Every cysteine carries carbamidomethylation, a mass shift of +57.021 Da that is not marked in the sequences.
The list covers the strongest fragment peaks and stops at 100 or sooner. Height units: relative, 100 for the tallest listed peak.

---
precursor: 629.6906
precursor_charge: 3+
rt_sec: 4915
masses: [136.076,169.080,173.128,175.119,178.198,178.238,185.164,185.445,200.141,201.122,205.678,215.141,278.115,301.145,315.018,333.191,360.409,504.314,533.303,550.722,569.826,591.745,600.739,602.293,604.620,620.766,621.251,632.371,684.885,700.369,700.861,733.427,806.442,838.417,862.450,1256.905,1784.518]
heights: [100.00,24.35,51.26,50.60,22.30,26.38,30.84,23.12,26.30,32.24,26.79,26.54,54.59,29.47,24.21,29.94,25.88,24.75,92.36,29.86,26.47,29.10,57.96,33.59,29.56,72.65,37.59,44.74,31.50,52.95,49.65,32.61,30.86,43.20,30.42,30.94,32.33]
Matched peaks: 175.12: y1 +R; 333.19: y3 +SA; 533.30: y5 +SL; 632.37: y6 +V; 733.43: y7 +T; 862.45: y8 +E; 200.14: b2 +KA
Top candidate: KALIVTADVNETVSLSAR, probable
Formula: C81H143N23O28; Precursor error: +1.4 ppm; Share of listed intensity explained: 22%; Backbone bonds with an ion: 7 of 17; Species: Bacillus atrophaeus; Measured neutral mass: 1886.050 Da

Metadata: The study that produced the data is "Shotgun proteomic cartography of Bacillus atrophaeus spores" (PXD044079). Sample origin: Bacillus atrophaeus ATCC 9372. Conditions of this sample: strain: ATCC 9372; material: spores; extract: SDS-PAGE single band, trypsin digest. Proteins were proteolysed with trypsin. The instrument was Q Exactive HF.